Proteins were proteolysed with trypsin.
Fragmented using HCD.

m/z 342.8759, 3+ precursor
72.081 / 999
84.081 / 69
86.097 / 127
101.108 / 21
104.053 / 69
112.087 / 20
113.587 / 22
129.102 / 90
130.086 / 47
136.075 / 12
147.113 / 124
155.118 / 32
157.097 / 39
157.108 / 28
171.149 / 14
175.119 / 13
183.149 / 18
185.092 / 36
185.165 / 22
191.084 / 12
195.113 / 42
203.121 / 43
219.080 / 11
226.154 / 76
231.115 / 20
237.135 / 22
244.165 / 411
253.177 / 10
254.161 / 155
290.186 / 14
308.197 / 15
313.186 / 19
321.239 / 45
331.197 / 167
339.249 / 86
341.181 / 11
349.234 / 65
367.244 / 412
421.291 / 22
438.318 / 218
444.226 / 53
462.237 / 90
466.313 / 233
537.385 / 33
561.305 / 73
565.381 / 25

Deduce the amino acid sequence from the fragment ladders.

The precursor at m/z 342.8759, charge 3+, has a neutral mass of 1025.606 Da.

The y ladder begins at 19.018 (water plus a proton) and is read from the C-terminus:
y1 147.113: +128.095 = K
y2 244.165: +97.052 = P
y3 331.197: +87.032 = S
y4 462.237: +131.040 = M
y5 561.305: +99.068 = V
Final y -> MH+: 465.31 = a stretch that the mass alone does not identify

b ladder, read from the N-terminal end, beginning with a proton (1.007):
b2 254.161: +253.154 = a gap consistent with P + R
b3 367.244: +113.083 = L/I
b4 466.313: +99.069 = V
b5 565.381: +99.068 = V

Reading, N- to C-terminus: <gap 253.154>LVVMSPK (unresolved stretches are given as masses). Each L may be isoleucine.

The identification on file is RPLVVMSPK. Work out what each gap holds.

253.154 Da is RP, whose residues add up to 253.154.
Its calculated mass is 1025.606 Da, and the precursor gives 1025.606.

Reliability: secure, 99%
Explained peaks: 72.081 = immonium V; 367.244 = b3; 244.165 = y2; 466.313 = b4; 438.318 = a4; 331.197 = y3; 254.161 = b2; 86.097 = immonium L/I; 147.113 = y1; 129.102 = y1-H2O; 462.237 = y4; 339.249 = a3; 226.154 = y2-H2O; 561.305 = y5; 84.081 = immonium K-NH3; 104.053 = immonium M; 349.234 = b3-H2O; 444.226 = y4-H2O; 130.086 = y1-NH3; 203.121 = internal VM-CO; 157.097 = y3-H2O^2; 185.092 = internal SP; 537.385 = a5; 565.381 = b5; 237.135 = b2-NH3; 101.108 = immonium K; 112.087 = immonium R-NH3; 231.115 = internal VM; 313.186 = y3-H2O; 175.119 = b3-H2O^2; 191.084 = internal MS-CO; 219.080 = internal MS